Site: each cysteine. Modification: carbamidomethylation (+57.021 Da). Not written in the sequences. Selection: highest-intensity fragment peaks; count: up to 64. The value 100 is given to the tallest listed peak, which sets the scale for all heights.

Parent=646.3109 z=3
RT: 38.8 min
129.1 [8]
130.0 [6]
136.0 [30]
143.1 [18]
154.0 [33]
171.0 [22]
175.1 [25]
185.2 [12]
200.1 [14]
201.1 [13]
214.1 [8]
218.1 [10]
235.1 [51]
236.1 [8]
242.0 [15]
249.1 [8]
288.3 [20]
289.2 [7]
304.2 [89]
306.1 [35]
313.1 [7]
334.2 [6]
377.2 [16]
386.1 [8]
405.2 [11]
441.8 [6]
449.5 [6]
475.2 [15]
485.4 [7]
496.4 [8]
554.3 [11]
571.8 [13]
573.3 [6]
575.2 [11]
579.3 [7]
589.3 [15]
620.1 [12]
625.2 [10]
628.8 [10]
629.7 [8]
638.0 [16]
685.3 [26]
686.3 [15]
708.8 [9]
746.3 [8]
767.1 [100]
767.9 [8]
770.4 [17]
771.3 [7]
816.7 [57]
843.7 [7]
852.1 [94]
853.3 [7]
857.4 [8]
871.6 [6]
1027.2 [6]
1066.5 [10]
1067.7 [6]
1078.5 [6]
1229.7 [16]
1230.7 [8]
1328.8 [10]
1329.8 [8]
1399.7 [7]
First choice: SM[+15.9949]AVYLNGQGIPDRDER
Match confidence: 0.99
Calculated monoisotopic mass: 1935.9109 Da
Precursor error: -0.0 ppm
Intensity explained: 58%
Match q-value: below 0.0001
Protein match: Glycogen debranching enzyme GlgX (glgX, I7GFV2)
Residues: 620-636
Taxon: Mycolicibacterium smegmatis
Neutral mass: 1935.911 Da
Residues whose order the peaks leave open: S1-M2, G8-D13, R14-D15
Fragment matches:
136.0	imm Y
175.1	y1
235.1	b2
288.3	y4^2
304.2	y2
306.1	b3
377.2	a4
405.2	b4
571.8	y10^2
575.2	y4
628.8	y11^2
685.3	y12^2
767.1	y13^2
770.4	y6-17
771.3	y6-17 M+1
816.7	y14^2
852.1	y15^2
1229.7	b12-18
1230.7	b12-18 M+1

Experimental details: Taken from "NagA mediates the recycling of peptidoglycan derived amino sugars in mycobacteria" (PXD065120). Taxon: Mycolicibacterium smegmatis. Sample details: material: whole cells; medium: Middlebrook 7H9; time: mid-exponential phase (OD600 0.8); genotype: nagA deletion mutant. Proteolysis: trypsin. Acquired on Orbitrap Fusion. Low-resolution MS/MS; allow 0.5 m/z on fragment masses.